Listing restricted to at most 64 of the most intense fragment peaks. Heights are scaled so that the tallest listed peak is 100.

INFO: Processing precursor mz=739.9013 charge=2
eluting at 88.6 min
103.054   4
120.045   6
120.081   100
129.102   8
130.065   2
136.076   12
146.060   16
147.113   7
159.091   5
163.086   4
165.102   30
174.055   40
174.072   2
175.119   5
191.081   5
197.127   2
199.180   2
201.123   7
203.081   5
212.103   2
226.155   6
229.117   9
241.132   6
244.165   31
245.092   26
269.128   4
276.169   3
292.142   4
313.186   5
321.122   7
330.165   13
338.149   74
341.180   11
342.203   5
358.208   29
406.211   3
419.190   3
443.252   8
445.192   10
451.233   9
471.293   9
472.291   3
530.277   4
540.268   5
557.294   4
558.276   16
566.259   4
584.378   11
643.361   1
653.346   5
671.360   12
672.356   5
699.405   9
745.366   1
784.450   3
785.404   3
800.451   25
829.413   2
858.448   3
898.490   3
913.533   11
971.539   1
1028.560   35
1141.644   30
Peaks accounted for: 120.08 -> immonium F, 129.10 -> y1-H2O+, 147.11 -> y1+, 159.09 -> immonium W, 201.12 -> int. LD-CO, 212.10 -> int. NP, 226.16 -> y2-H2O+, 229.12 -> int. LD, 244.17 -> y2+, 330.17 -> int. DIT, 338.15 -> b2+, 341.18 -> y3-NH3+, 342.20 -> int. LDI, 358.21 -> y3+, 419.19 -> int. W(kyn)LD, 443.25 -> int. LDIT, 445.19 -> int. DITD, 451.23 -> b3+, 471.29 -> y4+, 566.26 -> b4+, 584.38 -> y5+, 699.41 -> y6+, 800.45 -> y7+, 913.53 -> y8+, 1028.56 -> y9+, 1141.64 -> y10+
Possible sequences: {"FW(kyn)LDITDLLNPK": 0.65, "FW(kyn)IDITDLLNPK": 0.20}
Neutral mass: 1477.788 Da

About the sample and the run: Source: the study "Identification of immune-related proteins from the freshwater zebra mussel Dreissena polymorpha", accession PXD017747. The sample was taken from Dreissena polymorpha. The proteins were cleaved with trypsin. Acquisition was done on Q Exactive HF.